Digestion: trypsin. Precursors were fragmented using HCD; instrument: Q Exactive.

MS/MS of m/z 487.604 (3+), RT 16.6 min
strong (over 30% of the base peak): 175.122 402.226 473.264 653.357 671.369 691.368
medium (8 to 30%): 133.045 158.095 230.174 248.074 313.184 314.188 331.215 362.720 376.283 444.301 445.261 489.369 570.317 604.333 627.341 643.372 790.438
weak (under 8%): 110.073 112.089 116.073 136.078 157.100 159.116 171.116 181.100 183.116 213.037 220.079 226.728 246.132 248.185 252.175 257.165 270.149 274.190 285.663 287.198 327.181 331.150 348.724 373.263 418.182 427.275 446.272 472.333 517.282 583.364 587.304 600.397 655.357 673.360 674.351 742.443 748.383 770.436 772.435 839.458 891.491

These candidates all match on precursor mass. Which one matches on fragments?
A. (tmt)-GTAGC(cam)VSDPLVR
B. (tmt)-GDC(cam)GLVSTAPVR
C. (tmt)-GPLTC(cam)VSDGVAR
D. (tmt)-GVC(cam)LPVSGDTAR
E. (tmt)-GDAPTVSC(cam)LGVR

Pick E, (tmt)-GDAPTVSC(cam)LGVR. The b and y ions that match come to 3 for A, 4 for B, 3 for C, 2 for D and 14 for E.

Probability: 99%
Fragment assignments: 175.122 y1 +R; 274.190 y2 +V; 331.215 y3 +G; 444.301 y4 +L; 604.333 y5 +C(cam); 691.368 y6 +S; 790.438 y7 +V; 891.491 y8 +T; 287.198 b1 +(tmt)-G; 402.226 b2 +D; 473.264 b3 +A; 570.317 b4 +P; 671.369 b5 +T; 770.436 b6 +V; 158.095 y1-NH3; 257.165 y2-NH3; 314.188 y3-NH3; 427.275 y4-NH3; 587.304 y5-NH3; 673.360 y6-H2O; 653.357 b5-H2O; 839.458 b7-H2O; 643.372 a5; 742.443 a6; 157.100 GV internal; 171.116 LG internal; 220.079 SC(cam)-CO internal; 248.074 SC(cam) internal; 270.149 APT internal; 331.150 C(cam)LG internal; 418.182 SC(cam)LG internal; 112.089 immonium R-NH3; 133.045 immonium C(cam); 230.174 tag ion